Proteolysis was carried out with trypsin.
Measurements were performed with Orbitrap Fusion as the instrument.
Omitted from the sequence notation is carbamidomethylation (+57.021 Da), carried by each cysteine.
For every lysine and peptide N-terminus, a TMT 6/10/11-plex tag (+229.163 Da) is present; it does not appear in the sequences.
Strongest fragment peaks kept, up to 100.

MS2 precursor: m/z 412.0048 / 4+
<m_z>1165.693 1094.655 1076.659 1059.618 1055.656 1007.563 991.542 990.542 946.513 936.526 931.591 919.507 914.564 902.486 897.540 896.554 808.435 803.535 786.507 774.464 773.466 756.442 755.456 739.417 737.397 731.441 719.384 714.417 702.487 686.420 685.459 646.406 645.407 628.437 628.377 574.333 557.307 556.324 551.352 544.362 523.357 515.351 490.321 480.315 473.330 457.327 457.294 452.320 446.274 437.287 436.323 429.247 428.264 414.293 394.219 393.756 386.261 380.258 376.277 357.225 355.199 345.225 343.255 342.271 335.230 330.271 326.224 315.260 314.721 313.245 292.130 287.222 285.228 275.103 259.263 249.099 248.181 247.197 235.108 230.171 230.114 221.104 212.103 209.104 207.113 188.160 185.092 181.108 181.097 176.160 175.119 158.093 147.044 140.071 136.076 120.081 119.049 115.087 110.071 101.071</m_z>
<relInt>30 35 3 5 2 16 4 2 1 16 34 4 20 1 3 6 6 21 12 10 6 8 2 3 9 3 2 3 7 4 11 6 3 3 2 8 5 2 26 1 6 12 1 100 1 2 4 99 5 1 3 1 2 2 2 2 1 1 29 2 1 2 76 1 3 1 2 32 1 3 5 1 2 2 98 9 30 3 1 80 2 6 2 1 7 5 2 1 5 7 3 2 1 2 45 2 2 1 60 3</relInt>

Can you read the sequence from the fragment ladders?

Taking the precursor at m/z 412.0048 with its charge of 4+, we get a neutral mass of 1643.990 Da.

y ladder, starting at 19.018 for water plus a proton, read from the C-terminus:
y1 376.277: +357.259 = K(+229.16)
y ion 702.487: +326.210 = a stretch of undetermined residues
y ion 803.535: +101.048 = T
y ion 931.591: +128.056 = Q
y ion 1094.655: +163.064 = Y
y ion 1165.693: +71.038 = A
From the last y ion up to MH+: 479.30 = a gap that may be H + L/I, after taking off the terminal +229.16 (this step gives no order)

b ladder, read from the N-terminal end, beginning with a proton (1.007):
b1 343.255: +342.248 = L/I with the terminal +229.16
b2 480.315: +137.060 = H
b3 551.352: +71.037 = A
b4 714.417: +163.065 = Y

Combined: LHAYQT<326.210>K. These steps give only the mass of each gap. I and L are not distinguished.

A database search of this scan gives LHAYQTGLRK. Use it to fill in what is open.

- GLR: calculated 326.207, observed 326.210
The peptide's calculated mass is 1643.988 Da.

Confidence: 99%
Marked peaks:
- b2, 480.315
- a2, 452.320
- intact tag, 230.171
- b1, 343.255
- immonium H, 110.071
- immonium Y, 136.076
- y7, 1094.655
- y6, 931.591
- a1, 315.260
- y8, 1165.693
- y1, 376.277
- b3, 551.352
- y5, 803.535
- y6-NH3, 914.564
- y2-NH3, 515.351
- y5-NH3, 786.507
- y4-NH3, 685.459
- int(AY-CO), 207.113
- y4, 702.487
- a3, 523.357
- int(YQ), 292.130
- y6-H2O 2+, 457.294
- a4, 686.420
- immonium Q, 101.071
- b4, 714.417
- y3-NH3, 628.437
- int(QT), 230.114
- int(TGLR), 428.264
- y5-NH3 2+, 393.756
- int(QT-H2O), 212.103
- int(HA), 209.104
- int(AY), 235.108
- int(HA-CO), 181.108
- y3-NH3 2+, 314.721